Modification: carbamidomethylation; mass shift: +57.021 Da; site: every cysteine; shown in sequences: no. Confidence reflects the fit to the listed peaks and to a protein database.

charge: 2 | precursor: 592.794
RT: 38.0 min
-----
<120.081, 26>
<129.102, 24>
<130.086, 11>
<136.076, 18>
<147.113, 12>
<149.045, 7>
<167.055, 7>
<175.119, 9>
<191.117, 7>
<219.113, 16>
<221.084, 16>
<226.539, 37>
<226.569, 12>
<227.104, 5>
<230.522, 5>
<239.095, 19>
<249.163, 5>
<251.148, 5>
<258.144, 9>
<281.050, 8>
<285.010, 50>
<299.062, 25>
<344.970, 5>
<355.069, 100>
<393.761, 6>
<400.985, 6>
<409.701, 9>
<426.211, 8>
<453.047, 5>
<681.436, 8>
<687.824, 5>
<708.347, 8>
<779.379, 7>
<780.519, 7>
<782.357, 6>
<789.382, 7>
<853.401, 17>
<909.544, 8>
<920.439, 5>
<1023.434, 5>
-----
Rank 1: FAIAM[+15.9949]SCIQK (confidence 90%)
Modified residues: oxidation on M5
Calculated monoisotopic mass: 1183.5730 Da
Intensity explained: 23%
Bond coverage: 4 of 9
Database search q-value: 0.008
Order taken from the database: F1-A2, M5-Q9
Assignments: imm. F 120.081; y1-H2O 129.102; y1-NH3 130.086; y1 147.113; a2 191.117; b2 219.113; y2-NH3 258.144; y6 782.357; y7 853.401

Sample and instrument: This sample is of Fomitopsis pinicola origin. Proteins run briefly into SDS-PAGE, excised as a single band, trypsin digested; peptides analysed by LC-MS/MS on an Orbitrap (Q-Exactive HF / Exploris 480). Proteolysis was carried out with trypsin. MS/MS acquired on Orbitrap Exploris 480.